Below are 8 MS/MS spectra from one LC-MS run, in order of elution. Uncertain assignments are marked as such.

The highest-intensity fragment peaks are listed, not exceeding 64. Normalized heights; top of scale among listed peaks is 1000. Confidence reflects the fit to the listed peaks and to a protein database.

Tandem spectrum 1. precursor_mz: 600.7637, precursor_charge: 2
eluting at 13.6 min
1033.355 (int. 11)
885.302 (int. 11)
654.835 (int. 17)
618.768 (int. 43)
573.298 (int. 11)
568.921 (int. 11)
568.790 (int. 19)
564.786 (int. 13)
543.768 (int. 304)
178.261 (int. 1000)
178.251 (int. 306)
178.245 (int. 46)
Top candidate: no reliable match

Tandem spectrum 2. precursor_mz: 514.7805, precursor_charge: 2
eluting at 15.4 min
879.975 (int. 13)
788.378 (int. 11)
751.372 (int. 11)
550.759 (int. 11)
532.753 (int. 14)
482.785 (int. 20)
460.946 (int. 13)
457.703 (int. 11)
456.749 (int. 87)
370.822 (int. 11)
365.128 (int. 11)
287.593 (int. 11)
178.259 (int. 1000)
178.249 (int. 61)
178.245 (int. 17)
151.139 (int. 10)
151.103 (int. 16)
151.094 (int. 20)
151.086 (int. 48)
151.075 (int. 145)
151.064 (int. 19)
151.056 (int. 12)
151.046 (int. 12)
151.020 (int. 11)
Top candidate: unidentified

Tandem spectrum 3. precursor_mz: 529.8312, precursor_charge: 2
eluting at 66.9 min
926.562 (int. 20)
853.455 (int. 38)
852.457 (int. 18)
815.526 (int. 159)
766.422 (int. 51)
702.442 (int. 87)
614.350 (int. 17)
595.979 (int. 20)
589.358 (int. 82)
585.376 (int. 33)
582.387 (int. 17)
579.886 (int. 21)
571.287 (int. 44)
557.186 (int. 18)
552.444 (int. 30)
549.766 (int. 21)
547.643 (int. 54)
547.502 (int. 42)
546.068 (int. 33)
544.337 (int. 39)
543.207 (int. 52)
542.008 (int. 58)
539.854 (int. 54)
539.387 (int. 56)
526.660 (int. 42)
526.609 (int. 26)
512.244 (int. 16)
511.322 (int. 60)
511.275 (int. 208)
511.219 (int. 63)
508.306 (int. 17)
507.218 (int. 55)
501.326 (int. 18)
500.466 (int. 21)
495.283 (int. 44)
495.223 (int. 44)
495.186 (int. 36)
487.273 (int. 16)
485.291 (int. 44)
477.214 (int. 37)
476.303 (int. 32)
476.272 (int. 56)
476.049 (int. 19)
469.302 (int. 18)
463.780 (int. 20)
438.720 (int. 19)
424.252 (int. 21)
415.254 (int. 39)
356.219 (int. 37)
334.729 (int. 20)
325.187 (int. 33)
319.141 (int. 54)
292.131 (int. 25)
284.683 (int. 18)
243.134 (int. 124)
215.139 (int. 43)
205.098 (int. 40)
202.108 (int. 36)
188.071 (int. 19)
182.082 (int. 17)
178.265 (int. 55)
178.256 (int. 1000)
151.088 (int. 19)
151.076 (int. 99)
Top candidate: no reliable match

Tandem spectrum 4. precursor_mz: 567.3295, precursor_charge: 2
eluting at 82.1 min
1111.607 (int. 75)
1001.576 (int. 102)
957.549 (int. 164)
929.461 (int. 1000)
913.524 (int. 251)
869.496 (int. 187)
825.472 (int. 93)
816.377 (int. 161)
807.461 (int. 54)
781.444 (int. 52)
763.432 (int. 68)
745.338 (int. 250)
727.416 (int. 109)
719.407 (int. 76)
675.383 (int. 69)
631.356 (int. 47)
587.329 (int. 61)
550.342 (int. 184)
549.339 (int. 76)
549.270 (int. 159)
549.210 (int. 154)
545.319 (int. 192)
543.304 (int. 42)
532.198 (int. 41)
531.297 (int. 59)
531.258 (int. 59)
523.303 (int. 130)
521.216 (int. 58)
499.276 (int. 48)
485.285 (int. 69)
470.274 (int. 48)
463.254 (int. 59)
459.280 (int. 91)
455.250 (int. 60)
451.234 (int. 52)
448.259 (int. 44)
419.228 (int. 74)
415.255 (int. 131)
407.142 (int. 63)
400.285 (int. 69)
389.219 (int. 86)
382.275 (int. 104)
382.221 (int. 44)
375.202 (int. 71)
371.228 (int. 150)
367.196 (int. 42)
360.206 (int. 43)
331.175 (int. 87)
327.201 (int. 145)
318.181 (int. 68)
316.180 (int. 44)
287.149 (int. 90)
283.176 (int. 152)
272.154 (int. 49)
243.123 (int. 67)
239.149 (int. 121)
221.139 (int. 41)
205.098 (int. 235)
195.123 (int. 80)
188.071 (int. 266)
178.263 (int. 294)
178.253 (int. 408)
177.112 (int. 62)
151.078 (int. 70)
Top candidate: none found

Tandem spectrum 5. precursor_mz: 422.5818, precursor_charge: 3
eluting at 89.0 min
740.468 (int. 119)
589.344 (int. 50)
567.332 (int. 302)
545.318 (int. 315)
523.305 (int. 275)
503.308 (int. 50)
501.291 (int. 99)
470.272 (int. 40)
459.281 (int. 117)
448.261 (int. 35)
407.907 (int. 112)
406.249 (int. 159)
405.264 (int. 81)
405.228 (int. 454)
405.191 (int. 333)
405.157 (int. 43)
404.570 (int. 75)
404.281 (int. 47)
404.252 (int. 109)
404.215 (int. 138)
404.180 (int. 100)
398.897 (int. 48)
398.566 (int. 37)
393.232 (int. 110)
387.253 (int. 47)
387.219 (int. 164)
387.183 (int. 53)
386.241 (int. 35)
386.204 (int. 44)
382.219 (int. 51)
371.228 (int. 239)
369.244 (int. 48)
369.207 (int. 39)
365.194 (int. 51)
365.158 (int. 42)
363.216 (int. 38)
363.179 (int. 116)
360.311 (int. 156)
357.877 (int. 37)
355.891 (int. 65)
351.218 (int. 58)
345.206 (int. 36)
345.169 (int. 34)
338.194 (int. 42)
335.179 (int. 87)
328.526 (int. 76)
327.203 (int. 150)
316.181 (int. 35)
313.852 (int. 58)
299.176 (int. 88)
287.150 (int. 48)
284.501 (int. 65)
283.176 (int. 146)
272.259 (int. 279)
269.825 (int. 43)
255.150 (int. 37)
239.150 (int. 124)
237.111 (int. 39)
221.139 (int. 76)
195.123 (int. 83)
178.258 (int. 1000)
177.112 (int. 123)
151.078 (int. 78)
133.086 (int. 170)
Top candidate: not identified

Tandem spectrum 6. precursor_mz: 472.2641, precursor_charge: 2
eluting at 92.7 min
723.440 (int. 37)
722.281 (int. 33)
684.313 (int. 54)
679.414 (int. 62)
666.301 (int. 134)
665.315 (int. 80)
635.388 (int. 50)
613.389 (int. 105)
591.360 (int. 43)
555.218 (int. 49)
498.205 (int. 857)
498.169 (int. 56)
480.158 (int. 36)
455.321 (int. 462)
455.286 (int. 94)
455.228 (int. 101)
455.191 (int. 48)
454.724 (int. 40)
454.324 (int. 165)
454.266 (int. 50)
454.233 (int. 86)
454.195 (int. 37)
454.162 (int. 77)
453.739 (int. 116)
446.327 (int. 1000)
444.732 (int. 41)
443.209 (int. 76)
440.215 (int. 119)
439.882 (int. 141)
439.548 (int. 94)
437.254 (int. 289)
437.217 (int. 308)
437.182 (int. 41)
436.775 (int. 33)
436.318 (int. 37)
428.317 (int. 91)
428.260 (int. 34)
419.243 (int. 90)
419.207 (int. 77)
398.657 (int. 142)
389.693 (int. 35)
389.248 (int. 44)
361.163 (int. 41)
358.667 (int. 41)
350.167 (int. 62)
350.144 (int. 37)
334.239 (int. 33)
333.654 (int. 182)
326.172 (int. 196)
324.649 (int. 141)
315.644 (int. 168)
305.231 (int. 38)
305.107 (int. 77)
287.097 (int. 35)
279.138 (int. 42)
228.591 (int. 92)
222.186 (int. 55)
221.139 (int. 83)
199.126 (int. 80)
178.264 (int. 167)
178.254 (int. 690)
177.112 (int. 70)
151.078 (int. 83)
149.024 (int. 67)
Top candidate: no reliable match

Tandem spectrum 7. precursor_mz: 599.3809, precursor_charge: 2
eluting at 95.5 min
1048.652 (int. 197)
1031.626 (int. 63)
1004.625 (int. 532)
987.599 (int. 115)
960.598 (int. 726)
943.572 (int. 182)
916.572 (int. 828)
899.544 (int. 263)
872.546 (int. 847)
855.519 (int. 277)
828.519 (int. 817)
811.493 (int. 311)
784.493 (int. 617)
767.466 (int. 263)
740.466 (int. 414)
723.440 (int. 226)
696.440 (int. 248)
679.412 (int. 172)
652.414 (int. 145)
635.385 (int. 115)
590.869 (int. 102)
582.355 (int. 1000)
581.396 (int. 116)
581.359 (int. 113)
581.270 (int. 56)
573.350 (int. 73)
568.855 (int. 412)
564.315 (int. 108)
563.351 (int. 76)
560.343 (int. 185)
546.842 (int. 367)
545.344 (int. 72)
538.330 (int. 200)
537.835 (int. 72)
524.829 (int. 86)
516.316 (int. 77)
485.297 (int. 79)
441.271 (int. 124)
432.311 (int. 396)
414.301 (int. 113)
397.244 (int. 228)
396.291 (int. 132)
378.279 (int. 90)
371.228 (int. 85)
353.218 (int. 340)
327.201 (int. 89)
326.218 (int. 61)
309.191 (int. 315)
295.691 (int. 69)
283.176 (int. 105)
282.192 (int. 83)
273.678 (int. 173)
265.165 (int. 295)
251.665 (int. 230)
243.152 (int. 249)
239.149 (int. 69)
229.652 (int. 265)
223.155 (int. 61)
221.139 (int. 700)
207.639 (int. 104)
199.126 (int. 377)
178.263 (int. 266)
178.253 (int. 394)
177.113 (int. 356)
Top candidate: none found

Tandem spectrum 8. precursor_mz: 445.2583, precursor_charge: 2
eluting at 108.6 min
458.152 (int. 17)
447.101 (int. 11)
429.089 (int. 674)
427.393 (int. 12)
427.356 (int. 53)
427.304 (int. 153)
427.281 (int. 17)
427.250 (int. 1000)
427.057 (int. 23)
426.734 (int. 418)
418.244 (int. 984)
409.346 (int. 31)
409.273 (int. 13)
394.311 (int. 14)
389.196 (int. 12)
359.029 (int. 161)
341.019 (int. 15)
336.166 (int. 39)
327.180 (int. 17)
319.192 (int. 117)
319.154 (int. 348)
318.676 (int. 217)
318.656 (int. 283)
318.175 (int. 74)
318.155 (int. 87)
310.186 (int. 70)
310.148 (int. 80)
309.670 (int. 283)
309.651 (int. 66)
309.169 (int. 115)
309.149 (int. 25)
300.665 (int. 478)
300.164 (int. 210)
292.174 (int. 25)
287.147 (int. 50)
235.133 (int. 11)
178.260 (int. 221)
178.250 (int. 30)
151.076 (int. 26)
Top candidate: none found

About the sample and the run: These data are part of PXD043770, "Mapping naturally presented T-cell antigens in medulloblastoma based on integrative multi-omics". Sample origin: Homo sapiens. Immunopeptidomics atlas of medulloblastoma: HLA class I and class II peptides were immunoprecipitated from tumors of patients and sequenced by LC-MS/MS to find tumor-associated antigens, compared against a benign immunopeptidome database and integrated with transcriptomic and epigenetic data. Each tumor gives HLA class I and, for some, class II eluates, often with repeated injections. Conditions of this sample: material: brain tumor tissue; clinical group: medulloblastoma; extract: HLA class I immunoprecipitation (W6/32). No protease digestion was performed before the peptides were measured. Instrument = Orbitrap Fusion Lumos; fragmentation = CID.